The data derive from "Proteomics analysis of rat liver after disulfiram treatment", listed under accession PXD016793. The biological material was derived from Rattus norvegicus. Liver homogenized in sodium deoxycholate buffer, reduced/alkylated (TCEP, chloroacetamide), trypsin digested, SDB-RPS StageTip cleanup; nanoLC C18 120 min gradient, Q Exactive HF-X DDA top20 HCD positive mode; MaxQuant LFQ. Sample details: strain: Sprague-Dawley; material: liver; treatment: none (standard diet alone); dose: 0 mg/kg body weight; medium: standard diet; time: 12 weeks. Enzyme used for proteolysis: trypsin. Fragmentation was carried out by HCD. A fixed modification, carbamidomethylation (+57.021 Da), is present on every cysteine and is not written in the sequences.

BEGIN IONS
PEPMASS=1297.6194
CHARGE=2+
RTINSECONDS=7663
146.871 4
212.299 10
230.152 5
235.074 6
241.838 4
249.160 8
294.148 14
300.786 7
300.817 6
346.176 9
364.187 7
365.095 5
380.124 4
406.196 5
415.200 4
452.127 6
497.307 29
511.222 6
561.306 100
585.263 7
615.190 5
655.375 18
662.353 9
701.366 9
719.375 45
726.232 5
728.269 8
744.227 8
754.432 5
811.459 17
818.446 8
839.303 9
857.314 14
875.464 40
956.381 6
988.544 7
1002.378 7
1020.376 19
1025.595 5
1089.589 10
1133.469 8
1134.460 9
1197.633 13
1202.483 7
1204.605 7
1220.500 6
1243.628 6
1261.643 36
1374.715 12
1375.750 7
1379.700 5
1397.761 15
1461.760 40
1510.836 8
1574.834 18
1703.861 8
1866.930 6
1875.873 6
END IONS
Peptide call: LYSM(+15.99)GCYEISLGDTIGVGTPGLM(+15.99)K (99%)
Modified residues: oxidation on M4 and oxidation on M23
Formula: C112H180N26O38S3
Precursor mass error: +5.0 ppm
Matched intensity: 80%
Species: Rattus norvegicus
Order not shown by the fragments: L1-S3, G5-C6, P20-L22, M23-K24
Explained peaks: 235.074 int. SM(+15.99), 249.160 a2, 294.148 y2, 346.176 b3-H2O, 364.187 b3, 365.095 int. M(+15.99)GC, 406.196 int. YEI, 415.200 int. PGLM(+15.99), 452.127 int. SM(+15.99)GC, 497.307 y5-CH4SO, 511.222 b4, 561.306 y5, 655.375 y7-CH4SO, 662.353 y6, 701.366 y7-H2O, 719.375 y7, 728.269 b6, 818.446 y8, 875.464 y9, 956.381 b8-CH4SO, 988.544 y10, 1002.378 b8-H2O, 1020.376 b8, 1025.595 y11-CH4SO, 1089.589 y11, 1133.469 b9, 1202.483 b10-H2O, 1204.605 y12, 1220.500 b10, 1243.628 y13-H2O, 1261.643 y13, 1374.715 y14, 1397.761 y15-CH4SO, 1461.760 y15, 1510.836 y16-CH4SO, 1574.834 y16, 1703.861 y17, 1866.930 y18, 1875.873 b17